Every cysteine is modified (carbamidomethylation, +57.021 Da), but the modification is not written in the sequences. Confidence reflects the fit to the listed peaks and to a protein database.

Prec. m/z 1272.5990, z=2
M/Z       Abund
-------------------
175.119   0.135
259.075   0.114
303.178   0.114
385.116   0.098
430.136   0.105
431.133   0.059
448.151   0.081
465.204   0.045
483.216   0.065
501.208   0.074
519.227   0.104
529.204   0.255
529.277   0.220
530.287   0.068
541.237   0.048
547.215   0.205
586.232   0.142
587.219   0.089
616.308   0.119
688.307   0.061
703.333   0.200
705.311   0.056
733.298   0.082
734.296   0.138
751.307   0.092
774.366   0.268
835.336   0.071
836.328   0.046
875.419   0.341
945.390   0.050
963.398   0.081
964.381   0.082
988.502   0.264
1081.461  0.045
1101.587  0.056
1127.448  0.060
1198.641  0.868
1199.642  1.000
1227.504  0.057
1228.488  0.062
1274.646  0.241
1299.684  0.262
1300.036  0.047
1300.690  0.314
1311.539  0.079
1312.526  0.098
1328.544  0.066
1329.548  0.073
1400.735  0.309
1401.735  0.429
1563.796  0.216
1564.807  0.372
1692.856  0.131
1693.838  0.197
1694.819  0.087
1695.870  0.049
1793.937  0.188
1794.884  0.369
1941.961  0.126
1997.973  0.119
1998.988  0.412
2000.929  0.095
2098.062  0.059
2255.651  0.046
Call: EM[+15.9949]GNVGFTEYTTPILTASSPEGAR [almost certain, 99%]
Mods: oxidation on M2 | Chemical formula: C109H170N28O40S | Calculated mass: 2543.1850 Da | Precursor error: -0.6 ppm | Backbone bonds with an ion: 17 of 23 | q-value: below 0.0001 | Observed mass: 2543.183 Da
Peaks accounted for:
y1+ 175.12
y3+ 303.18
y5+ 529.28
y6+ 616.31
y7+ 703.33
y8+ 774.37
y9+ 875.42
y10+ 988.50
y11+ 1101.59
y12+ 1198.64
y13+ 1299.68
y14+ 1400.74
y15+ 1563.80
y16+ 1692.86
y19+ 1997.97
b4+ 448.15
b5+ 547.22
b7+ 751.31
b2-H2O+ 259.08
b4-H2O+ 430.14
b5-CH4SO+ 483.22
b5-H2O+ 529.20
b6-H2O+ 586.23
b6-NH3+ 587.22
b7-H2O+ 733.30
b8-NH3+ 835.34
b9-H2O+ 963.40
b9-NH3+ 964.38
b10-NH3+ 1127.45
b11-H2O+ 1227.50
b11-NH3+ 1228.49
b12-H2O+ 1328.54
y12+ 13C 1199.64
y13+ 13C 1300.69
b12-H2O+ 13C 1329.55
y14+ 13C 1401.74
y15+ 13C 1564.81

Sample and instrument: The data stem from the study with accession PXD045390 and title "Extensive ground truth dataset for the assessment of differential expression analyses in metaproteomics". Protease for the digest: trypsin. Fragmentation: HCD; instrument: Orbitrap Exploris 480.